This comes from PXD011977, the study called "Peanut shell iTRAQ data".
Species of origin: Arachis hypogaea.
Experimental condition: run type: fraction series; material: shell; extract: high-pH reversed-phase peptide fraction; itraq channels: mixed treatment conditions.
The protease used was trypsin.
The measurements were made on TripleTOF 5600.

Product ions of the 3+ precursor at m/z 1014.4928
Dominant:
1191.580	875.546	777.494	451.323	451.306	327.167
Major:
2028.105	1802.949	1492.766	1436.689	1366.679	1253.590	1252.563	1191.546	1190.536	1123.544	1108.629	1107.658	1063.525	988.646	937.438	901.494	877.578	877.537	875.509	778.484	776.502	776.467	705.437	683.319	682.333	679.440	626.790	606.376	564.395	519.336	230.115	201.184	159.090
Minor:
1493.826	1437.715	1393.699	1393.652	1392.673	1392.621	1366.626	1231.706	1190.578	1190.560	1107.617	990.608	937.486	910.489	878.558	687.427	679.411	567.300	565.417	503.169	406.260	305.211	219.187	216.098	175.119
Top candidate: (+304.21)-DFDPTGWELALVTTPSTDISSVNDR selected as M+1 (50%) / (+304.21)-DFDPTGWELALVTTPSTDISSVN(+0.98)DR (15%) / another sequence or form (35%)
Fragment assignments under the best match: 175.12 -> y(1) | 1190.56 -> y(11) | 1392.67 -> y(13) | 567.30 -> b(2) | 682.33 -> b(3) | 1123.54 -> b(7) | 1252.56 -> b(8) | 1436.69 -> b(10) | 159.09 -> imm W | 305.21 -> tag ion